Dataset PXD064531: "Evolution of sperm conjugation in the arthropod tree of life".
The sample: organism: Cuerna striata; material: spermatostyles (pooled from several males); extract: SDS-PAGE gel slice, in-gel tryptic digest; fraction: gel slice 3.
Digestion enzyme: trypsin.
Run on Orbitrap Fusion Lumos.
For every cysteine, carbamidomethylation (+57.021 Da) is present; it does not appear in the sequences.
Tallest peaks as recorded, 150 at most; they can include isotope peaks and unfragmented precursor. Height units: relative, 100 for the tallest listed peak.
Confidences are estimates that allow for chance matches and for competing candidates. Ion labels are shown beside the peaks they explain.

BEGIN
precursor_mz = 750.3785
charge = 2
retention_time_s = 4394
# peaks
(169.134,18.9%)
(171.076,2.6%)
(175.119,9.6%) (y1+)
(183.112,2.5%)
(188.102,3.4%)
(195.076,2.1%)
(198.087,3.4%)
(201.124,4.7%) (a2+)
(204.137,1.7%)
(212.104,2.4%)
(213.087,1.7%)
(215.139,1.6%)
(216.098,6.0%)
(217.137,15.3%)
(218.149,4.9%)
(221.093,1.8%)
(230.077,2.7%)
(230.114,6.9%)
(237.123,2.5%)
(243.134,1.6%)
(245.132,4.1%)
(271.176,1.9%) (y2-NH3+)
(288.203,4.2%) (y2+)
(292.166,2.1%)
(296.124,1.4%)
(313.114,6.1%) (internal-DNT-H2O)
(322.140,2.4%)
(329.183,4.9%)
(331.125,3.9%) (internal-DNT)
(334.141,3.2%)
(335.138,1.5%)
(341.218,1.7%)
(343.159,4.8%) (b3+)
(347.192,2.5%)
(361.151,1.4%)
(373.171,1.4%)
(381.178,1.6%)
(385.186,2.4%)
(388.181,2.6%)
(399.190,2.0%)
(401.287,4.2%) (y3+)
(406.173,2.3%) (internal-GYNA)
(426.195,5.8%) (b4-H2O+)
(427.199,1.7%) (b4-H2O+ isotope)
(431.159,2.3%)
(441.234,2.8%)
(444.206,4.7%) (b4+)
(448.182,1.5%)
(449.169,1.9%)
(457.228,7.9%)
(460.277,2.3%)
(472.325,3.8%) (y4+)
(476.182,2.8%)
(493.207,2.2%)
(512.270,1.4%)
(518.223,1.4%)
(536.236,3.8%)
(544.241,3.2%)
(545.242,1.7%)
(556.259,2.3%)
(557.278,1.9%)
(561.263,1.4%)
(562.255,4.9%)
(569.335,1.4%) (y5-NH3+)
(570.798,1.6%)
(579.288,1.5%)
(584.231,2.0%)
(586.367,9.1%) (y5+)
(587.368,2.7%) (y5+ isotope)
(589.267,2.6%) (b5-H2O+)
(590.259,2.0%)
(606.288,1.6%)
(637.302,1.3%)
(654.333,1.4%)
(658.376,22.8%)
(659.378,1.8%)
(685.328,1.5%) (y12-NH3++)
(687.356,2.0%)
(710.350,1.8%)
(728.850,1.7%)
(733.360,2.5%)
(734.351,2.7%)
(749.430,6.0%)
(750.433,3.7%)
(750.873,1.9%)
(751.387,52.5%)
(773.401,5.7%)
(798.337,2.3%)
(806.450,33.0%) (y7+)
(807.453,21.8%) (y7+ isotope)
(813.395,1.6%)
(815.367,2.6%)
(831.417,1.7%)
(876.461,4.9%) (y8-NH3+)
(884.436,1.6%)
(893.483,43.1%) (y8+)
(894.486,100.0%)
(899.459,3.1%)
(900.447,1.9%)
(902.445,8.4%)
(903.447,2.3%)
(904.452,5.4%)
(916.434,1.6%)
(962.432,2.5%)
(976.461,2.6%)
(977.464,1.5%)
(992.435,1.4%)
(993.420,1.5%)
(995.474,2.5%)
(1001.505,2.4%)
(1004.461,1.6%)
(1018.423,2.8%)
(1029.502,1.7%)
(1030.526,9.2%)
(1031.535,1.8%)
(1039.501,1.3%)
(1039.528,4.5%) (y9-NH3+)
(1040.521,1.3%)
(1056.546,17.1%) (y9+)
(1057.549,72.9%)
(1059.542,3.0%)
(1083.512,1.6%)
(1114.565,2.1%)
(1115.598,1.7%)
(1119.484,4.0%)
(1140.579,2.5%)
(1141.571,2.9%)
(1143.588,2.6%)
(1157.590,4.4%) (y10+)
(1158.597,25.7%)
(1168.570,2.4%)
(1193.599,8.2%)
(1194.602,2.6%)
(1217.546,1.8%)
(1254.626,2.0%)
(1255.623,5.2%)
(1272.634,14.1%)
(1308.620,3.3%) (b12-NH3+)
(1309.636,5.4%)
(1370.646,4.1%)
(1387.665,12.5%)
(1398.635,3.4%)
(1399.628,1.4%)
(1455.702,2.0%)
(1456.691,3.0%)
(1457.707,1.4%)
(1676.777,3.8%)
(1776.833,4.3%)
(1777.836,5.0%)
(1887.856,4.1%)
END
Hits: {"LDNTYSGYNALIR": "firm, 99%"}
Mods: none; Chemical formula: C66H102N18O22; Calculated mass: 1498.7416 Da; Bonds covered: 9 of 12
Likely interfering peptide: LMTQTGYFDYKEDPTLEAK/3 at m/z 750.69, with y2+ 218.149, b2+ 245.132, y3+ 347.192, y4+ 460.277, y6+ 658.376, y7+ 773.401, y8+ 902.445, y10+ 1193.599, y12+ 1455.702, y15+ 1776.833